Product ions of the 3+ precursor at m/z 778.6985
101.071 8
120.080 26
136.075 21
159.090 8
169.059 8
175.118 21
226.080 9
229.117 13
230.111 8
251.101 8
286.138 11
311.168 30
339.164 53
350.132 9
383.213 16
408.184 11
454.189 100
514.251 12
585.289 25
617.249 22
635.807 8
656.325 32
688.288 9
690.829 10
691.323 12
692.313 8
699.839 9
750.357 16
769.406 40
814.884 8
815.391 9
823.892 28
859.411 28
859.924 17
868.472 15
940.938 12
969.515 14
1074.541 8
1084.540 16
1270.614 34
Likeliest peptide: AN(-17.03)GLDYAFTQGEDTVLAAMAHR
Match probability: 70%
What each peak is:
101.071 8 imm(Q)
120.080 26 imm(F)
136.075 21 imm(Y)
159.090 8 none
169.059 8 b2
175.118 21 y1
226.080 9 b3
229.117 13 int(LD)
230.111 8 int(TQ)
251.101 8 none
286.138 11 int(GLD)
311.168 30 a4
339.164 53 b4
350.132 9 int(DYA)
383.213 16 y3
408.184 11 none
454.189 100 b5
514.251 12 y4
585.289 25 y5
617.249 22 b6
635.807 8 y12^2
656.325 32 y6
688.288 9 b7
690.829 10 y13-H2O^2
691.323 12 y13-NH3^2
692.313 8 none
699.839 9 y13^2
750.357 16 y14^2
769.406 40 y7
814.884 8 y15-H2O^2
815.391 9 y15-NH3^2
823.892 28 y15^2
859.411 28 y16^2
859.924 17 none
868.472 15 y8
940.938 12 y17^2
969.515 14 y9
1074.541 8 none
1084.540 16 y10
1270.614 34 y12

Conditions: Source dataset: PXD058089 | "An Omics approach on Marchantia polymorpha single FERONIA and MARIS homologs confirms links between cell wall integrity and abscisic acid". The sample analysed here came from Marchantia polymorpha. Sample details: run type: fraction series; material: thallus with rhizoids; pooled conditions: Tak-1, Tak-2, Mpfer-1, Mpmri-1; extract: strong cation exchange fractionation; fraction: SCX fraction 8. Digested with trypsin. Instrument and fragmentation method: Q Exactive Plus, HCD.